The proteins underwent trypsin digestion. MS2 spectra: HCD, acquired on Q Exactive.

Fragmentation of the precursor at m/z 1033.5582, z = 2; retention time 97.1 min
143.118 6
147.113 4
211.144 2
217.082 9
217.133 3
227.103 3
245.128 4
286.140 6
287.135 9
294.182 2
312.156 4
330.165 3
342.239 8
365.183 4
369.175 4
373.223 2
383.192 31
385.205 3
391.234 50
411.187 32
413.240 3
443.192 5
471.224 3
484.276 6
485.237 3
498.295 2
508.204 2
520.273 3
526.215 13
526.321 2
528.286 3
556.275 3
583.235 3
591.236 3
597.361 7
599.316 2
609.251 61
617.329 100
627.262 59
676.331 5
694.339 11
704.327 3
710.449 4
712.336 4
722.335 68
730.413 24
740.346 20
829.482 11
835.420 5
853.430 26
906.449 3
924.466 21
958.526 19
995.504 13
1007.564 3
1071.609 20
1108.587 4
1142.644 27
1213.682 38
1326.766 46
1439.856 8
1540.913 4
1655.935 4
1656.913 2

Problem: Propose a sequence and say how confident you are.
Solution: (pyro)-QEGIDTIIAALEVIPEPFK
Reliability: 99%

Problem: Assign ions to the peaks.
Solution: 147.113 is y1+, 211.144 is int(IP), 217.082 is int(DT), 217.133 is int(PF-CO), 227.103 is int(PE), 245.128 is int(PF), 286.140 is int(GID), 294.182 is y2+, 312.156 is int(IDT-H2O), 330.165 is int(IDT), 373.223 is y3-H2O+, 383.192 is a4+, 385.205 is int(AALE), 391.234 is y3+, 411.187 is b4+, 413.240 is int(ALEV), 471.224 is int(PEPF), 508.204 is b5-H2O+, 520.273 is y4+, 526.215 is b5+, 599.316 is y5-H2O+, 609.251 is b6-H2O+, 617.329 is y5+, 627.262 is b6+, 722.335 is b7-H2O+, 730.413 is y6+, 740.346 is b7+, 829.482 is y7+, 835.420 is b8-H2O+, 853.430 is b8+, 906.449 is b9-H2O+, 924.466 is b9+, 958.526 is y8+, 995.504 is b10+, 1071.609 is y9+, 1108.587 is b11+, 1142.644 is y10+, 1213.682 is y11+, 1326.766 is y12+, 1439.856 is y13+, 1655.935 is y15+

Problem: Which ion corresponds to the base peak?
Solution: The ion observed at m/z 617.329 is y5+. It represents the last 5 residues (PEPFK), charge 1+.